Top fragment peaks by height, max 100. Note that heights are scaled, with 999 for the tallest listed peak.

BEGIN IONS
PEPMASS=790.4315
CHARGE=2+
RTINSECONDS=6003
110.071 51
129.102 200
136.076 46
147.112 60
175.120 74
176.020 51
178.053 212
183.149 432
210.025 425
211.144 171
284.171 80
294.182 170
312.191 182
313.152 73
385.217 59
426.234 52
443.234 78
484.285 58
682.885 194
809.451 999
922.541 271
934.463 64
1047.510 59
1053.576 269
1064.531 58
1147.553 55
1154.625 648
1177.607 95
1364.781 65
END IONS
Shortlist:
1. SGAPITMLPLDVTHK, probability 99%
Elemental formula: C70H118N18O21S
Mass error: +2.8 ppm
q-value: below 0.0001
Protein: Nonspecific ribonucleoside hydrolase (nuh, Q9I6Y9)
Position in protein: 220-234
Protein's organism: Pseudomonas aeruginosa
Residues whose order the peaks leave open: S1-A3, P9-D11
Peak assignments: 110.071: Imm-H; 129.102: y1-H2O+; 147.112: y1+; 183.149: internal PI-CO; 211.144: internal PI; 284.171: y2+; 294.182: internal PIT-H2O; 312.191: internal PIT; 313.152: b4+; 385.217: y3+; 426.234: b5+; 443.234: internal PITM; 484.285: y4+; 682.885: y12++; 809.451: y7+; 922.541: y8+; 1053.576: y9+; 1154.625: y10+; 1177.607: b12-H2O+; 1364.781: y12+

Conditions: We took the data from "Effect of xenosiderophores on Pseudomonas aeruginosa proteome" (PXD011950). Source organism: Pseudomonas aeruginosa PAO1. Cells lysed by sonication; protein precipitated with ammonium acetate in methanol, reduced, alkylated and digested with trypsin; nanoLC-MS/MS on an EASY-nLC 1000 with a Q Exactive Plus, label-free shotgun proteomics. The sample: strain: PAO1; material: cell lysate; medium: iron-starvation medium. Proteolytic enzyme: trypsin.